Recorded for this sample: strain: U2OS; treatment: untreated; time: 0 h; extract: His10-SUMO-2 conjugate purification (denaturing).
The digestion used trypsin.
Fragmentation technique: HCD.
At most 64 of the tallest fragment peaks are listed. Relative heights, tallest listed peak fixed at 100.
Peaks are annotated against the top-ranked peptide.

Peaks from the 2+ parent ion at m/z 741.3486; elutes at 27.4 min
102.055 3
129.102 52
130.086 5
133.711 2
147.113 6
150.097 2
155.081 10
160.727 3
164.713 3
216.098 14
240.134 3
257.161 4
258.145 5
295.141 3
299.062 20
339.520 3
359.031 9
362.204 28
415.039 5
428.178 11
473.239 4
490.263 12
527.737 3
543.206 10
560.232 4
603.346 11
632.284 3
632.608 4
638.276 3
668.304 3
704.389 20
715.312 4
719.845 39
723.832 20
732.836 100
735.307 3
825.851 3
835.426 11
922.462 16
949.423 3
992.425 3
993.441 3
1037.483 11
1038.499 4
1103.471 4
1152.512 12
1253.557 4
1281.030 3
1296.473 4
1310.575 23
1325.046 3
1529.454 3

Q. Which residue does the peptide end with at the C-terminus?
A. Lysine, i.e. K.

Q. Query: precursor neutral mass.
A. 1480.683 Da, calculated as (m/z − 1.00728) × 2.

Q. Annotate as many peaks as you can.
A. 147.11 -> y1 +K, 362.20 -> y3 +SQ, 490.26 -> y4 +Q, 603.35 -> y5 +L, 704.39 -> y6 +T, 835.43 -> y7 +M, 922.46 -> y8 +S, 1037.48 -> y9 +D, 1152.51 -> y10 +D, 1253.56 -> y11 +T, 1310.58 -> y12 +G, 560.23 -> b5, 992.43 -> b9, 668.30 -> b12^2+ +QSQ, 129.10 -> y1-18, 130.09 -> y1-17, 257.16 -> y2-18, 258.15 -> y2-17, 473.24 -> y4-17, 428.18 -> b4-17, 543.21 -> b5-17, 1103.47 -> b10-17, 732.84 -> parent-17^2+, 216.10 -> QS internal

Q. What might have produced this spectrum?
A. (+43.01)-KGTDDSMTLQSQK (99%)

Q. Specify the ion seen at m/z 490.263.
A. What appears at m/z 490.263 is y4, namely the last 4 residues (QSQK), charge 1+.